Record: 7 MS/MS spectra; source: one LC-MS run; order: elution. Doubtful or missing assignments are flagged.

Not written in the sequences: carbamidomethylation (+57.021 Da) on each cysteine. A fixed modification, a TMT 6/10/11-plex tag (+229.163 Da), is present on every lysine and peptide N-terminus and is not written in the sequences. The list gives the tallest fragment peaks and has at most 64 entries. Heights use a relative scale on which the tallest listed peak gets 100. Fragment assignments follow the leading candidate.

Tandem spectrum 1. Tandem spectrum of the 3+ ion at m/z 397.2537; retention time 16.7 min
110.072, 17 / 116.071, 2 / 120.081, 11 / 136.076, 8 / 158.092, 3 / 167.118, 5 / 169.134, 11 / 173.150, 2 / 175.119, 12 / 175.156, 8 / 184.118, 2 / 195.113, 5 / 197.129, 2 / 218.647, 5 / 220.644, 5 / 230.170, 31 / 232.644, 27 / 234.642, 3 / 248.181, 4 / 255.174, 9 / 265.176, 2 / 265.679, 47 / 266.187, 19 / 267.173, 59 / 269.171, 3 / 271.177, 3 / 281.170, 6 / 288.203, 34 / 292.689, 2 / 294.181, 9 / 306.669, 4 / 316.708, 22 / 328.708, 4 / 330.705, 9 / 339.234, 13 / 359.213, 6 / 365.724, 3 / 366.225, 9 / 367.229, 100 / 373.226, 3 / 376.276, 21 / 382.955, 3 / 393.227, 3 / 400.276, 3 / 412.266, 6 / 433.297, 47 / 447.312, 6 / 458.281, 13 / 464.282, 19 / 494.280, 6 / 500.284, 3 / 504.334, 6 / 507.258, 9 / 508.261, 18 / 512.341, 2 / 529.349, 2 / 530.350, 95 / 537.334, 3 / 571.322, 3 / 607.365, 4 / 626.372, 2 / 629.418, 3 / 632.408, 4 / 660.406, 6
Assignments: Imm-H at 110.072; PP-CO internal at 167.118; PV-CO internal at 169.134; b1 2+ at 184.118; PP internal at 195.113; PV internal at 197.129; cleaved tag at 230.170; b2 2+ at 232.644; y3 2+ at 265.679; b3 2+ at 281.170; PPV internal at 294.181; b4 2+ at 330.705; a1 at 339.234; b1 at 367.229; y1 at 376.276; y6 2+ at 412.266; y2 at 433.297; b2 at 464.282; y3-H2O at 512.341; y3 at 530.350; y4 at 629.418; a4 at 632.408; b4 at 660.406
Best match: HPPVPGK
Probability: 98%
Formula: C50[13C]8H94N12[15N]2O12
Calculated mass: 1188.7385 Da
Precursor error: +0.7 ppm

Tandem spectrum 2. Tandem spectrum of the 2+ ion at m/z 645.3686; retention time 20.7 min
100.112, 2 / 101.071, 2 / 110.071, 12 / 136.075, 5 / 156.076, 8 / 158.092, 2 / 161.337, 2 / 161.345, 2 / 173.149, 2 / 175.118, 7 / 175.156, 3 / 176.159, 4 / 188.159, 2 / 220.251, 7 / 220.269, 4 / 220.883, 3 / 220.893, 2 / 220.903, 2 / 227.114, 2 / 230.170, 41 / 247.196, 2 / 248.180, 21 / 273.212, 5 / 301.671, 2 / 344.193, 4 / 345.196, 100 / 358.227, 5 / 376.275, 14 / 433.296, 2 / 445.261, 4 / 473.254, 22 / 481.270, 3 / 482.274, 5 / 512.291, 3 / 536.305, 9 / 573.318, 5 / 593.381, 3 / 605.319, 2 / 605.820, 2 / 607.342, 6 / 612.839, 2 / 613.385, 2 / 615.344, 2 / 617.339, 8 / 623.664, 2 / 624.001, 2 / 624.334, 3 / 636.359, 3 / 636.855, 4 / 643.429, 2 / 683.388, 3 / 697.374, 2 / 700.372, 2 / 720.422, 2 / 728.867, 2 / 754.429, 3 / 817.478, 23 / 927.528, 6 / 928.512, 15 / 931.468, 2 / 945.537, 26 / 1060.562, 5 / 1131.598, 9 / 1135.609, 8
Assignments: Imm-Q at 101.071; cleaved tag at 230.170; b1 at 345.196; y1 at 376.275; a2 at 445.261; b2 at 473.254; y2 at 536.305; y3 at 607.342; precursor-H2O 2+ at 636.359; precursor-NH3 2+ at 636.855; b4 at 683.388; y4 at 720.422; b5 at 754.429; y5 at 817.478; y6-NH3 at 928.512; y6 at 945.537
Best match: N[+0.9840]QPLACK
Probability: 99%
Formula: C50[13C]8H98N12[15N]2O16S
Calculated mass: 1288.7215 Da
Precursor error: +0.9 ppm

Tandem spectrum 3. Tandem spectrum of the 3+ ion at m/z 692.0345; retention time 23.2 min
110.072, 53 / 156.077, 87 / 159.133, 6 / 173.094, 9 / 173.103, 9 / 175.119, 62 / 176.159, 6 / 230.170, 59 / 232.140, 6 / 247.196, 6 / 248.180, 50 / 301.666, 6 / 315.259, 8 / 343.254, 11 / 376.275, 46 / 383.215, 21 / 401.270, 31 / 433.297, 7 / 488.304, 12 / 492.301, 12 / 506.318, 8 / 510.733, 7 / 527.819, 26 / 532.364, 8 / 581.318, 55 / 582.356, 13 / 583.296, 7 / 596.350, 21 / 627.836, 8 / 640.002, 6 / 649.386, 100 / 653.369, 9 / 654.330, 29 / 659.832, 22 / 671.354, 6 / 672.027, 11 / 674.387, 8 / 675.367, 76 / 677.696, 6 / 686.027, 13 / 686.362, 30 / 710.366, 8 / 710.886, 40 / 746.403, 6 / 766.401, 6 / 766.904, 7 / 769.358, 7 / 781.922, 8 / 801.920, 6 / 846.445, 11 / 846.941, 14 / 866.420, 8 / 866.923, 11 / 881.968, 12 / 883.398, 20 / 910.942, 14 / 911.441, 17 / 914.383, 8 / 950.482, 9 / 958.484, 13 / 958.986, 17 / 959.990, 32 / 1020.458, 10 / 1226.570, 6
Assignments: Imm-H at 110.072; y1 at 175.119; cleaved tag at 230.170; y3 at 383.215; y9 2+ at 510.733; y5 at 583.296; y6 at 654.330; y7 at 769.358; y8 at 883.398; y9 at 1020.458
Best match: ARITYFAHNDAAEAHR picked at isotope +2
Probability: 70%
Alternative assignments: something unlisted (30%)

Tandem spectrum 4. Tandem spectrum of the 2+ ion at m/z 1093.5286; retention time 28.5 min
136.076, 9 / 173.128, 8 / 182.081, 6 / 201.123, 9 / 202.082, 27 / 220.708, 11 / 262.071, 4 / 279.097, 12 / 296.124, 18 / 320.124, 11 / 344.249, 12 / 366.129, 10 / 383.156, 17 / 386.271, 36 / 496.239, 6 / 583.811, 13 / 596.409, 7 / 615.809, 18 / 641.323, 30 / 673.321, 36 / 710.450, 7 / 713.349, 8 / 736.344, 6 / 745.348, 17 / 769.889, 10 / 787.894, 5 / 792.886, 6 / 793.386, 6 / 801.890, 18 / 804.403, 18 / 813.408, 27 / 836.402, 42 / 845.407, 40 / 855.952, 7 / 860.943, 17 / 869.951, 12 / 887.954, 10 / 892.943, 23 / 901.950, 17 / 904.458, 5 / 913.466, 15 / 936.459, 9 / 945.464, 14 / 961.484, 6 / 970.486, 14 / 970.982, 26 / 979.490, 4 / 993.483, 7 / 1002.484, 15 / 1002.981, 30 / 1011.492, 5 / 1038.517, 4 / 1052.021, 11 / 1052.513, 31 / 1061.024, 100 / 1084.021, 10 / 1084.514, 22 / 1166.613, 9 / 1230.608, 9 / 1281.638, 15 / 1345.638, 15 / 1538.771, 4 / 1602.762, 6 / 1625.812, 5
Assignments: Imm-Y at 136.076; SL-CO internal at 173.128; y1 at 182.081; SL internal at 201.123; NS internal at 202.082; y2-NH3 at 279.097; y2 at 296.124; y3-NH3 at 366.129; y3 at 383.156; b1 at 386.271; y4 at 496.239; b3 at 596.409; b9 2+ at 615.809; b10 2+ at 673.321; b4 at 710.450; b12-H2O 2+ at 736.344; b12 2+ at 745.348; b13-H2O 2+ at 792.886; b13-H2O 2+ isotope at 793.386; b13 2+ at 801.890; b14-H2O 2+ at 836.402; b14 2+ at 845.407; b15-H2O 2+ at 892.943; b15 2+ at 901.950; b16-H2O 2+ at 936.459; b16 2+ at 945.464; b17-H2O 2+ at 993.483; b17 2+ at 1002.484; b17 2+ isotope at 1002.981; precursor-CH4SO 2+ at 1061.024; precursor-H2O 2+ at 1084.021; precursor-NH3 2+ at 1084.514; b9-CH4SO at 1166.613; b9 at 1230.608; b10-CH4SO at 1281.638; b10 at 1345.638; b13-CH4SO at 1538.771; b13 at 1602.762; b14-CH4SO at 1625.812
Best match: RPINM[+15.9949]NSGDDGSLSISNY picked at isotope +1
Probability: 99%
Formula: C87[13C]4H146N25[15N]O34S
Calculated mass: 2184.0320 Da

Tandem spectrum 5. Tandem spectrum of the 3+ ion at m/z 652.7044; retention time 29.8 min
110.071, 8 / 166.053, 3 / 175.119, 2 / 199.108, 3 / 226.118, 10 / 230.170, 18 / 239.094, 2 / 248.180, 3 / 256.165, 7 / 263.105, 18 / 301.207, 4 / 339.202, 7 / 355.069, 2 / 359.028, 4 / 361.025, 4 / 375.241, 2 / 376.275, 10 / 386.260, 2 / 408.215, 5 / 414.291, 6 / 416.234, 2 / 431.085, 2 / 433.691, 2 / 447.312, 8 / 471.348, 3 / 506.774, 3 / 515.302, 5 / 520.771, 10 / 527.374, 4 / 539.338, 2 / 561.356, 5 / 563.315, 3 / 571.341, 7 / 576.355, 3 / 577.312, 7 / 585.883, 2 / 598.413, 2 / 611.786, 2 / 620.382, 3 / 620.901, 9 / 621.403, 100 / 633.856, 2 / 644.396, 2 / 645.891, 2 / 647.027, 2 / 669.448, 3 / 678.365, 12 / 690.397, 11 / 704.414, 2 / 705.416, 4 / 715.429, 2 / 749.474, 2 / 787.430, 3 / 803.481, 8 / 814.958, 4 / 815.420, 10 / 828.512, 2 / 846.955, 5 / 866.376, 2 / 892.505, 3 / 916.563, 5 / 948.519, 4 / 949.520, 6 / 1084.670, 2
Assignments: Imm-H at 110.071; cleaved tag at 230.170; PQL internal at 339.202; y1 at 376.275; b5 2+ at 408.215; b2 at 416.234; y2 at 447.312; b3 at 515.302; b7 2+ at 520.771; y3 at 561.356; y8 2+ at 571.341; b8 2+ at 577.312; b9 2+ at 633.856; precursor-NH3 3+ at 647.027; b4 at 678.365; y4 at 690.397; a5 at 787.430; y5 at 803.481; b5 at 815.420; y6 at 916.563
Best match: DAVYHPQLIENAK
Probability: 99%
Formula: C83[13C]8H144N20[15N]2O25
Calculated mass: 1955.0882 Da
Precursor error: +1.6 ppm

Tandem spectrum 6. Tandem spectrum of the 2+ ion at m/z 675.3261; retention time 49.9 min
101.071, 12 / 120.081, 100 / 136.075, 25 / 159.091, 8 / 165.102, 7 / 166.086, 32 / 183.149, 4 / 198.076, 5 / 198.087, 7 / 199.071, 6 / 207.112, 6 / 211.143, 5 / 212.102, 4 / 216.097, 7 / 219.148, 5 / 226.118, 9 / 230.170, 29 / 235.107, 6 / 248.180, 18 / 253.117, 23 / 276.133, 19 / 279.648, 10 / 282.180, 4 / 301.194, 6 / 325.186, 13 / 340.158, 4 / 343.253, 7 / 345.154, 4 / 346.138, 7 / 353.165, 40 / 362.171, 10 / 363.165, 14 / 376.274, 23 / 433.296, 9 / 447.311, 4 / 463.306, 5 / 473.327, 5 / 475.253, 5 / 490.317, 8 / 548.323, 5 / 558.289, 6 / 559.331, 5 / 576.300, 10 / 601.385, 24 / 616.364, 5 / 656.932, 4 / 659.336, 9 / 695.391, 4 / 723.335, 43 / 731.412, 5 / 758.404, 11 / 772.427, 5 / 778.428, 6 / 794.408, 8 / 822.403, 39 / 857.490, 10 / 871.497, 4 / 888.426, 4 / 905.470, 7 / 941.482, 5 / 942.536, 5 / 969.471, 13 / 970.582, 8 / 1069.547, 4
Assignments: Imm-Q at 101.071; Imm-F at 120.081; y1 at 166.086; cleaved tag at 230.170; y2-H2O at 235.107; y2 at 253.117; y3-H2O at 363.165; b2 at 475.253; b3-H2O at 558.289; b3 at 576.300; b4-CH4SO at 659.336; b4 at 723.335; b5-CH4SO at 758.404; a5 at 794.408; b5 at 822.403; b6-CH4SO at 905.470; a6 at 941.482; b6 at 969.471
Best match: NMTM[+15.9949]VFQSF
Probability: 99%
Formula: C57[13C]4H93N12[15N]O17S2
Calculated mass: 1348.6358 Da
Precursor error: +1.3 ppm

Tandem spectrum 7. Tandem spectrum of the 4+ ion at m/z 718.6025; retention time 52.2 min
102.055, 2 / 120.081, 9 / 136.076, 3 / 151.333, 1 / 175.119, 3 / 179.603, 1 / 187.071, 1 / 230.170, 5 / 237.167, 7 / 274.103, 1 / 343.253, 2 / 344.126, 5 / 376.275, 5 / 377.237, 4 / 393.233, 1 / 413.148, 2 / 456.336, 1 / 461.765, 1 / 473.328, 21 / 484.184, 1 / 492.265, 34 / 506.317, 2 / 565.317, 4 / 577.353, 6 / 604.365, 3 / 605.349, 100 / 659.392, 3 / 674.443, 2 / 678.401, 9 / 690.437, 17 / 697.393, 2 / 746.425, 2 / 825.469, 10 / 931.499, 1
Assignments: Imm-E at 102.055; Imm-F at 120.081; Imm-Y at 136.076; cleaved tag at 230.170; y2 2+ at 237.167; DSA internal at 274.103; PMD internal at 344.126; y1 at 376.275; y2 at 473.328; b3 at 565.317; y4 at 659.392; b4 at 678.401; y5 at 746.425; b5 at 825.469
Best match: ATYIFPMDSAFYSGTDESGEPK
Probability: 90%
Formula: C124[13C]8H193N25[15N]2O42S
Calculated mass: 2870.3726 Da
Precursor error: +2.9 ppm

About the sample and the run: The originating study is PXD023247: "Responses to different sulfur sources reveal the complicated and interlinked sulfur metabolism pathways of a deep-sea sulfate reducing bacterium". The specimen is from Oceanidesulfovibrio marinus. Protease for the digest: trypsin. The spectra come from Q Exactive Plus, and fragmentation was by HCD.